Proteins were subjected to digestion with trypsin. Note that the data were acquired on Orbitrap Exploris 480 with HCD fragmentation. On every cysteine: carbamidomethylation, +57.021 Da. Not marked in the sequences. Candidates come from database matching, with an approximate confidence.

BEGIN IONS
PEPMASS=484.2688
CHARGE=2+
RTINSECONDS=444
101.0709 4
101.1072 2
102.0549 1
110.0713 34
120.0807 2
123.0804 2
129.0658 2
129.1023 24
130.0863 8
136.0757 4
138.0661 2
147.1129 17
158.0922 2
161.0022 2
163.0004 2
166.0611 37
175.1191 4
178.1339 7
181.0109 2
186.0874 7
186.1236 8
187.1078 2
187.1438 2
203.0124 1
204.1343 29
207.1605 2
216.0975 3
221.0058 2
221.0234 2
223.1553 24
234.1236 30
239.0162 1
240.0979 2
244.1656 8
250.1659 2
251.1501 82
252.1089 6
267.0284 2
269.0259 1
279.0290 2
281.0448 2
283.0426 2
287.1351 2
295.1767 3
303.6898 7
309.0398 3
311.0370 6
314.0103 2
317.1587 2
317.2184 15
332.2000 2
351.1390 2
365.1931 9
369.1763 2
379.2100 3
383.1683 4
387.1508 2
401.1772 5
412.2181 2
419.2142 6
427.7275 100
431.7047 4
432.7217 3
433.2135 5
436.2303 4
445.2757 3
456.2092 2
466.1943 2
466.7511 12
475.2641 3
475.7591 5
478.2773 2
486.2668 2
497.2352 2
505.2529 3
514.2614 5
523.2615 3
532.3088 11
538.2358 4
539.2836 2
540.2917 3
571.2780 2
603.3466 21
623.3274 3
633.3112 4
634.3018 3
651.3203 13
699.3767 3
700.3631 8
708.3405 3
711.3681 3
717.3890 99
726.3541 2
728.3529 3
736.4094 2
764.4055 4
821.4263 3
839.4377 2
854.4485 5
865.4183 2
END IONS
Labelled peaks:
101.0709 imm(Q)
101.1072 imm(K)
110.0713 imm(H)
129.1023 y1-18
130.0863 y1-17
147.1129 y1
158.0922 internal NA-28
186.0874 internal NA
186.1236 y2-18
187.1078 y2-17
204.1343 y2
216.0975 internal SQ
223.1553 a2
251.1501 b2
252.1089 internal HN
287.1351 internal ASQ
317.1587 b6-18^2
317.2184 y3
365.1931 b3
401.1772 internal NASQ
419.2142 y8-17^2
427.7275 y8^2
436.2303 b4
445.2757 y4
475.2641 parent-18^2
475.7591 parent-17^2
505.2529 b5-18
523.2615 b5
532.3088 y5
603.3466 y6
623.3274 a6
633.3112 b6-18
651.3203 b6
699.3767 y7-18
700.3631 y7-17
717.3890 y7
736.4094 a7
764.4055 b7
821.4263 b8
854.4485 y8
Putative peptide: LHNASQLGK
Chance of being right: 0.99
Modifications: none | Elemental formula: C41H70N14O13 | Mass error: -1.7 ppm | Explained intensity: 72% | Residues the ladder does not order: none